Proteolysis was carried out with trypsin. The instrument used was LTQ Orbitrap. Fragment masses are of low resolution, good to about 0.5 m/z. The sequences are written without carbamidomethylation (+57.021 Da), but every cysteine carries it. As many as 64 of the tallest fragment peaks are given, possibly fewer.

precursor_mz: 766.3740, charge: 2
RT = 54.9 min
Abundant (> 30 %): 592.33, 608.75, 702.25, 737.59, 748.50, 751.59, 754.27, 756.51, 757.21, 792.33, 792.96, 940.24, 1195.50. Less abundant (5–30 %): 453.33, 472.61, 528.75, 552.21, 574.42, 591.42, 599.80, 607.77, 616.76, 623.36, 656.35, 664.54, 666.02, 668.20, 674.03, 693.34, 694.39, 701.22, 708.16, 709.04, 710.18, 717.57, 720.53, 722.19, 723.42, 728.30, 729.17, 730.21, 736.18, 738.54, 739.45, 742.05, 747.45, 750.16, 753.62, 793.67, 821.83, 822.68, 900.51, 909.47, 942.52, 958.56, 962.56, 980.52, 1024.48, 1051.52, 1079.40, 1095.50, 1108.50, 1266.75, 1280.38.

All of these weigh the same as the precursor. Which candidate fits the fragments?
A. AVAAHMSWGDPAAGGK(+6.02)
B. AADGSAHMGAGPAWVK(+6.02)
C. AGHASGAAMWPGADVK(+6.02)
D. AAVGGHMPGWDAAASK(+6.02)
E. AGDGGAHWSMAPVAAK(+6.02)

Choice C (AGHASGAAMWPGADVK(+6.02)). b and y ion matches: 1 for A, 1 for B, 13 for C, 3 for D and 4 for E.

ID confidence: almost certain
Explained peaks: a(6) = 453.33, b(7) = 552.21, y(6) = 592.33, b(8) = 623.36, y(14)^2 = 702.25, b(9)-H2O = 736.18, b(9) = 754.27, precursor-H2O^2 = 757.21, y(8) = 909.47, b(10) = 940.24, y(9) = 980.52, y(10) = 1051.52, y(11) = 1108.50, y(12) = 1195.50, y(13) = 1266.75, b(14) = 1280.38